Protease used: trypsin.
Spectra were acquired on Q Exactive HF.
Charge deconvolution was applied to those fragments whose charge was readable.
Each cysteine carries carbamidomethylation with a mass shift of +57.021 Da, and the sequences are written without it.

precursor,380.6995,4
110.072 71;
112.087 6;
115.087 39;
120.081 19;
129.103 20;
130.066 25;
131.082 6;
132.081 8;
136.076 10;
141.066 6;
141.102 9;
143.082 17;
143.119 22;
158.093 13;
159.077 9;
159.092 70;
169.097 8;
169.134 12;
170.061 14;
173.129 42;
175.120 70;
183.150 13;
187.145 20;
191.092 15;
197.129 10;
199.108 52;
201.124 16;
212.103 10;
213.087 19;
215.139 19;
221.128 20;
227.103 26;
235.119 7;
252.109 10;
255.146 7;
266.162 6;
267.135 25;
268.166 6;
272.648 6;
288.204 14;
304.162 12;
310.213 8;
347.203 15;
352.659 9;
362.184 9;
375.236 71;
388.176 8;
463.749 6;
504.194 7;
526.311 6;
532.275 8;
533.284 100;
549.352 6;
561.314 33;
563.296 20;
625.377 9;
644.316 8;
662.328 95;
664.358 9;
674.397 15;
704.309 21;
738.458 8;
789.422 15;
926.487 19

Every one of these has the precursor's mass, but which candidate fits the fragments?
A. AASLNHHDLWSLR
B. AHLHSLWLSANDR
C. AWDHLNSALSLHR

The peptide is AASLNHHDLWSLR (A).

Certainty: 99%
Fragment ions: 375.236 [y3] | 110.072 [immonium H] | 175.120 [y1] | 159.092 [immonium W] | 115.087 [a2] | 561.314 [y4] | 926.487 [y7] | 143.082 [b2] | 674.397 [y5] | 789.422 [y6] | 288.204 [y2] | 158.093 [y1-NH3] | 212.103 [b3-H2O] | 532.275 [y8(2+)] | 504.194 [internal NHHD] | 112.087 [immonium R-NH3] | 272.648 [y4-NH3(2+)] | 463.749 [y7(2+)]